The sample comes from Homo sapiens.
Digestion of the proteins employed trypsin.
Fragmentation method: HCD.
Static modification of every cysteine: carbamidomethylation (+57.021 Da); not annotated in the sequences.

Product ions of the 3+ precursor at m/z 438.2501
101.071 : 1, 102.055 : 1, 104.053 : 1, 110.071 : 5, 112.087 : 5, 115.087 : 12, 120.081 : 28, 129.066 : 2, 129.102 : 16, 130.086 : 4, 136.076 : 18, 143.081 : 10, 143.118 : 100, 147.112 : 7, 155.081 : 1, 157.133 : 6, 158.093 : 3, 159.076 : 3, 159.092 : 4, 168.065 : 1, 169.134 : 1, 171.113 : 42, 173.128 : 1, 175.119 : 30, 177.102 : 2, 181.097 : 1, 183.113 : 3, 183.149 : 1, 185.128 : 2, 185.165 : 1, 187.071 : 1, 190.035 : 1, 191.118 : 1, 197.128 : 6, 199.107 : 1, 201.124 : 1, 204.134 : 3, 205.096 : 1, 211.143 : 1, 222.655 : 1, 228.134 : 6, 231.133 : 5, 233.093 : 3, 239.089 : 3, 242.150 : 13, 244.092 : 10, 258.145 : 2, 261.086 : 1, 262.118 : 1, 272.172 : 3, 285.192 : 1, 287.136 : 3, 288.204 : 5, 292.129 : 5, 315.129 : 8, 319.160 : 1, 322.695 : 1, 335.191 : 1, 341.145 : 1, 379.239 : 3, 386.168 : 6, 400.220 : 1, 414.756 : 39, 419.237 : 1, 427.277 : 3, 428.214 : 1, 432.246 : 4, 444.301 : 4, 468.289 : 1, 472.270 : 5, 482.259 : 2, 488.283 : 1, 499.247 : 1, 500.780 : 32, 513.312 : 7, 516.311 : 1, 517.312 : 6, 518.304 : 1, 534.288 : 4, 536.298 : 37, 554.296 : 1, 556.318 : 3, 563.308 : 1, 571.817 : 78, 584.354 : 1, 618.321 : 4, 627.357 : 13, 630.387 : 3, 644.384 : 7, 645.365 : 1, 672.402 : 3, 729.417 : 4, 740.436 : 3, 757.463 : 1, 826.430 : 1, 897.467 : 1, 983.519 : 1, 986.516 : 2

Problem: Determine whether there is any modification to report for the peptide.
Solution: Negative.

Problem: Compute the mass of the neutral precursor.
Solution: That works out to 1311.728 Da: (m/z − 1.00728) × 3.

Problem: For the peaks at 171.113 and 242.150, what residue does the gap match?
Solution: The separation is 71.037, consistent with alanine (A) at residue mass 71.037.

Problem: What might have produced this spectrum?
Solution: GLAAGDAIAEIRR 99%

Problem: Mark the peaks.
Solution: 101.071 internal-AG-CO; 102.055 imm E; 112.087 imm R-NH3; 115.087 internal-AA-CO; 129.066 internal-AG; 143.081 internal-AA; 143.118 a2; 157.133 internal-LA-CO; 158.093 y1-NH3; 159.076 internal-DA-CO; 171.113 b2; 175.119 y1; 185.128 internal-LA; 187.071 internal-DA; 222.655 y3^2; 242.150 b3; 244.092 internal-AGD; 315.129 internal-AAGD; 322.695 y5^2; 379.239 y6^2; 414.756 y7^2; 427.277 y3-NH3; 432.246 precursor-H2O^3; 444.301 y3; 472.270 y8^2; 500.780 y9^2; 536.298 y10^2; 556.318 y4-NH3; 563.308 y11-NH3^2; 571.817 y11^2; 627.357 y5-NH3; 644.384 y5; 740.436 y6-NH3; 757.463 y6; 983.519 y9-NH3

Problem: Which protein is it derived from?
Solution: Dual specificity protein phosphatase 23 (DUSP23, Q9BVJ7), residues 115 to 127.

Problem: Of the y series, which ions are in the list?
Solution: y1, y3, y5, y6, y7, y8, y9, y10 and y11.